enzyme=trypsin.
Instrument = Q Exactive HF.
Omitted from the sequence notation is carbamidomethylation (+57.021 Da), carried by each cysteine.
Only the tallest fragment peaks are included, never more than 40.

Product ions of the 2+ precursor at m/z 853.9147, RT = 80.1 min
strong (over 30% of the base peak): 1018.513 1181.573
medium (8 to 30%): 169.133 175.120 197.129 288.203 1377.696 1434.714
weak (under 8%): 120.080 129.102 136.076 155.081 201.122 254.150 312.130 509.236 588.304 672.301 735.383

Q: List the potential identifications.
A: GNTGPVYPWFGQDIR
Assignment confidence: almost certain

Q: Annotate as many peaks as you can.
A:
y1 175.120
y2 288.203
y5 588.304
y6 735.383
y8 1018.513
y9 1181.573
y11 1377.696
y12 1434.714
b4-18 312.130
b6-17 509.236
b7-17 672.301
internal GP 155.081
internal PV-28 169.133
internal PV 197.129
internal GPV 254.150
immonium F 120.080
immonium Y 136.076

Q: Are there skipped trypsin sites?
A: It has none.